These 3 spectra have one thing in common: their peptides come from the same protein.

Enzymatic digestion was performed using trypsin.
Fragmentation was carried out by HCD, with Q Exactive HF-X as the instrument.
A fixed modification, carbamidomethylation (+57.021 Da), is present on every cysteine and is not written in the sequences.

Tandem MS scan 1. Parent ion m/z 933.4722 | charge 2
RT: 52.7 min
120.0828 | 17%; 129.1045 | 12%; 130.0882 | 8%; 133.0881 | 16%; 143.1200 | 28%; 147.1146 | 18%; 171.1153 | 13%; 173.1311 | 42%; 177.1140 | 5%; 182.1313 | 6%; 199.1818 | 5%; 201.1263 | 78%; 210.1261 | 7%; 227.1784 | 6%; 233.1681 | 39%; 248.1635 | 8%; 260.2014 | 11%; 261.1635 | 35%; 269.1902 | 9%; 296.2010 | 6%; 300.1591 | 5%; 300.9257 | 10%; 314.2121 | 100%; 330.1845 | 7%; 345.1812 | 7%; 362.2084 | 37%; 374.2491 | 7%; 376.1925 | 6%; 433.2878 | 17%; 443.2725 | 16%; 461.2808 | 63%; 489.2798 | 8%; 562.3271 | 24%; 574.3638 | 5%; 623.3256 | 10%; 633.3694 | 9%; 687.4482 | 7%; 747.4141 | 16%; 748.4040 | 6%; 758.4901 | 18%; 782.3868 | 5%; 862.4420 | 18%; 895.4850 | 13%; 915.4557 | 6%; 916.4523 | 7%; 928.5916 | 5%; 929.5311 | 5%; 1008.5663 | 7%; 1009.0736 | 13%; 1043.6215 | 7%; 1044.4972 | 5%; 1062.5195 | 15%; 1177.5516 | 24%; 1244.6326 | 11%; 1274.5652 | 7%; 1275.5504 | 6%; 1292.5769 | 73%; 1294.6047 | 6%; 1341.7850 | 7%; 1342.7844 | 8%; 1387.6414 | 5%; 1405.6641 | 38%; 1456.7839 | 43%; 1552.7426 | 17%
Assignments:
314.2121  b3
201.1263  b2
1292.5769  y12
461.2808  b4
173.1311  a2
233.1681  int. LF-CO
1405.6641  b13
362.2084  y3
261.1635  int. LF
562.3271  y5
1177.5516  y11
862.4420  y8
147.1146  y1
433.2878  a4
120.0828  imm F
1552.7426  y14
443.2725  b4-H2O
747.4141  y7
1062.5195  y10
129.1045  y1-H2O
633.3694  y6
489.2798  int. LFID
248.1635  y2
130.0882  y1-NH3
1274.5652  y12-H2O
345.1812  y3-NH3
374.2491  int. ILF
916.4523  y9-NH3
1275.5504  y12-NH3
296.2010  b3-H2O
376.1925  int. FID
227.1784  int. IL
915.4557  b8-H2O
199.1818  int. IL-CO
574.3638  b5
Sequence: SILFIDDEADNATVNTK (0.99)

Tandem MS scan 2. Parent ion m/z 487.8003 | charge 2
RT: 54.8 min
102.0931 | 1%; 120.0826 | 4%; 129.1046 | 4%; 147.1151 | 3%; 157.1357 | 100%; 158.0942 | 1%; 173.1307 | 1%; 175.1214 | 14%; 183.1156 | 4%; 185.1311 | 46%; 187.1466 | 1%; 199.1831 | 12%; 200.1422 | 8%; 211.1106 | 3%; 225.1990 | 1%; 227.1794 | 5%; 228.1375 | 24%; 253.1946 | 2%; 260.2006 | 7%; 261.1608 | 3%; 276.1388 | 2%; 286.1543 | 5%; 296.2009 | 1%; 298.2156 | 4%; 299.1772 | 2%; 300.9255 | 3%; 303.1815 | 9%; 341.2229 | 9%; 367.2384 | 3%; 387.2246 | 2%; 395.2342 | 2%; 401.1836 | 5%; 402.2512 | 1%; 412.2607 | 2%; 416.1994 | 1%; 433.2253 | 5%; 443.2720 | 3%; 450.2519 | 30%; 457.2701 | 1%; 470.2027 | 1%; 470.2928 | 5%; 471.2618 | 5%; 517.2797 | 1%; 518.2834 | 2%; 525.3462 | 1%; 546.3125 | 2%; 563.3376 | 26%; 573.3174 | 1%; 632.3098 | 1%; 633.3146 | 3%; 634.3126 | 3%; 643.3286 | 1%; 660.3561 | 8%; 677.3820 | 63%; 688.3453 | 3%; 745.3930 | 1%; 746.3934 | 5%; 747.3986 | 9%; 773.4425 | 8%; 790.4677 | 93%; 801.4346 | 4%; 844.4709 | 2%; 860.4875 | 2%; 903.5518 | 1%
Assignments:
157.1357  a2
790.4677  y6
677.3820  y5
185.1311  b2
450.2519  y3
563.3376  y4
228.1375  int. LN
175.1214  y1
199.1831  int. IL-CO
341.2229  int. ILN
303.1815  y2
660.3561  y5-NH3
773.4425  y6-NH3
200.1422  int. LN-CO
227.1794  int. IL
433.2253  y3-NH3
286.1543  y2-NH3
298.2156  b3
120.0826  imm F
261.1608  int. LF
412.2607  b4
387.2246  y6-NH3++
395.2342  b4-NH3
546.3125  y4-NH3
276.1388  int. FQ
158.0942  y1-NH3
903.5518  y7
525.3462  b5
Sequence: AILNLFQR (0.99)

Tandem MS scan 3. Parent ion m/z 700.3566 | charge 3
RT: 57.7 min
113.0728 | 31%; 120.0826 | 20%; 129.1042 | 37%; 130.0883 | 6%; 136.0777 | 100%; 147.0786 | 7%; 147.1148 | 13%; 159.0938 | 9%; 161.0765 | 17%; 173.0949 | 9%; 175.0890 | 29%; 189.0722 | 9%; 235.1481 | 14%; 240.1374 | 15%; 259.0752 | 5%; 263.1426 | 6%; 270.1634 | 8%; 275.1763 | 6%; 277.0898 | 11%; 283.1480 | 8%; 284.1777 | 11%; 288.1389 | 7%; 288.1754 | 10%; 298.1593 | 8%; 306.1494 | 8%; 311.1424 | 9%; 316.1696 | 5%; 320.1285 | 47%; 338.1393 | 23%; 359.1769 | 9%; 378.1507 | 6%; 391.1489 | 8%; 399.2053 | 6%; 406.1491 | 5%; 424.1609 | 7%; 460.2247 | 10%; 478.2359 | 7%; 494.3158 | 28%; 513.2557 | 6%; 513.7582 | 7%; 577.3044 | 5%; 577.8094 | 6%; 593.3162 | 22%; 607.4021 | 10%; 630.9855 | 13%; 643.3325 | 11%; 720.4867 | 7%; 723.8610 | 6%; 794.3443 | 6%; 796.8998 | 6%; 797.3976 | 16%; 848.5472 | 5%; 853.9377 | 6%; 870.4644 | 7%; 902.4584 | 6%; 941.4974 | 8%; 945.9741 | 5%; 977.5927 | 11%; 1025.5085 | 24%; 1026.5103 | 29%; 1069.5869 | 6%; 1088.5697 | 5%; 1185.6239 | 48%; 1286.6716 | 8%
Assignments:
136.0777  imm Y
1185.6239  y10
320.1285  b3-H2O
129.1042  y1-H2O
338.1393  b3
593.3162  y10++
120.0826  imm F
147.1148  y1
643.3325  y5
284.1777  y2
359.1769  int. NIM
1286.6716  y11
306.1494  int. GFT
941.4974  y8
288.1389  int. GFT-H2O
870.4644  y7
147.0786  a2
399.2053  y3
130.0883  y1-NH3
316.1696  int. PFA
1088.5697  y9
Sequence: SSYVGFTATPFANIMIDHK (0.99)

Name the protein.
Z1 domain-containing protein (MX635_10170, A0AAW8RBB1, Carnobacterium divergens).

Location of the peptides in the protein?
SILFIDDEADNATVNTK (270-286), AILNLFQR (300-307), SSYVGFTATPFANIMIDHK (308-326).

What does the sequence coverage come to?
The peptides cover 44 of the 876 residues, i.e. 5%.